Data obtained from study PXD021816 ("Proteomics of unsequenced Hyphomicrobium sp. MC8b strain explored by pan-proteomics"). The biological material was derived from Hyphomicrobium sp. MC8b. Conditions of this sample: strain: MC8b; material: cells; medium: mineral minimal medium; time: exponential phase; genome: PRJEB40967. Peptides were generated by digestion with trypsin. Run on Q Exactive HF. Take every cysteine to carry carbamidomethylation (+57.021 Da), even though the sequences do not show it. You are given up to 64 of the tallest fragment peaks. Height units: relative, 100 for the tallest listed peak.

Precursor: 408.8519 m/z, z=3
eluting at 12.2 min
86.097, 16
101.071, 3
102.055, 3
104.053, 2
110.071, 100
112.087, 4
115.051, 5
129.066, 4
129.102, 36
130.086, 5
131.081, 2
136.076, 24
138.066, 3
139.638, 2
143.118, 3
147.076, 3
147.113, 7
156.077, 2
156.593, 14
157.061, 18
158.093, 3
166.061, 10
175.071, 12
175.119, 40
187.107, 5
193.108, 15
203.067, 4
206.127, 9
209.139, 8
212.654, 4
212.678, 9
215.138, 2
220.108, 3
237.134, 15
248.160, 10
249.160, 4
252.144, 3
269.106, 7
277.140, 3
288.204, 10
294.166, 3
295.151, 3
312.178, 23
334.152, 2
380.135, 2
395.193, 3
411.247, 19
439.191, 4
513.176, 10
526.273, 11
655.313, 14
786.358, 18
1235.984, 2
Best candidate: SDVHMEDVHR (99%)
Modified residues: none
Chemical formula: C49H77N17O18S
Monoisotopic mass: 1223.5353 Da
Error: -1.2 ppm
Intensity explained: 59%
Bond coverage: 7 of 9
Stretches of unproven order: S1-D2, V3-H4
Ion assignments: 102.055 imm(E), 104.053 imm(M), 110.071 imm(H), 112.087 imm(R-NH3), 156.593 y2^2, 158.093 y1-NH3, 175.071 a2, 175.119 y1, 203.067 b2, 206.127 y3^2, 209.139 internal-VH-CO, 237.134 internal-VH, 269.106 internal-HM, 294.166 y2-H2O, 295.151 y2-NH3, 312.178 y2, 411.247 y3, 439.191 b4, 513.176 internal-HMED, 526.273 y4, 655.313 y5, 786.358 y6